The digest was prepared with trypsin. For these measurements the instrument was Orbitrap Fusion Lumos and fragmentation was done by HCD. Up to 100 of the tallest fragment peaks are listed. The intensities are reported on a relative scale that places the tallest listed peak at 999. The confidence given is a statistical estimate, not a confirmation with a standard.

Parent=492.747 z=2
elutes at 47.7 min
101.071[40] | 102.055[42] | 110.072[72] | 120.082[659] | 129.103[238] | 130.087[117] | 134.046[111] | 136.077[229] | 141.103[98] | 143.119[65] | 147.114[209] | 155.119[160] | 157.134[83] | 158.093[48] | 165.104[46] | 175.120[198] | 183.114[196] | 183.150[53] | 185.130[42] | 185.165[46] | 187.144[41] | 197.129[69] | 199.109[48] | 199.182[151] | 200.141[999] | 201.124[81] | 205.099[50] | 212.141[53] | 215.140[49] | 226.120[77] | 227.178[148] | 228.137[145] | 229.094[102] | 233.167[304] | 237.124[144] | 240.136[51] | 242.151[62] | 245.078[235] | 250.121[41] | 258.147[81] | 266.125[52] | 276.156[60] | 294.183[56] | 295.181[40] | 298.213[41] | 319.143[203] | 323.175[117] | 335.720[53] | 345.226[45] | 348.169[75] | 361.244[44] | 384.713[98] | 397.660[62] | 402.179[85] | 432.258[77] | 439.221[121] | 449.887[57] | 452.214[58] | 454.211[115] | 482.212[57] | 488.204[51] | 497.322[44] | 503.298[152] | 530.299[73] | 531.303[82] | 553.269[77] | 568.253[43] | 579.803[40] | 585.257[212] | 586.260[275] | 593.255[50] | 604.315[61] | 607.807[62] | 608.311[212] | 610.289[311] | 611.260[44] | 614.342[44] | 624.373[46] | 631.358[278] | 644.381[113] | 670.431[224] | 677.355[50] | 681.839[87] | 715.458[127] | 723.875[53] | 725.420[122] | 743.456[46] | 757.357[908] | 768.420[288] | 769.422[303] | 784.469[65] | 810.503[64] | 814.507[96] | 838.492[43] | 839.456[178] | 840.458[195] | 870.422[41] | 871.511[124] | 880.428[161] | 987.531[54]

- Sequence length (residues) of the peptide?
  The peptide has 8 residues.

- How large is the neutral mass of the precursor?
  983.479 Da. Working: subtract the proton mass 1.00728 from the m/z, then multiply by 2.

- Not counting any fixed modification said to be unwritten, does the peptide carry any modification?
  Yes (deamidation on Q7).

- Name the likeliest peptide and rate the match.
  NIFGNYQ(+0.98)K, confident

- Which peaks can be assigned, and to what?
  147.11 y1; 276.16 y2; 439.22 y3; 553.27 y4; 610.29 y5; 757.36 y6; 228.14 b2; 129.10 y1-H2O; 130.09 y1-NH3; 258.15 y2-H2O; 593.26 y5-NH3; 200.14 a2; 319.14 internal FGN; 120.08 immonium F; 136.08 immonium Y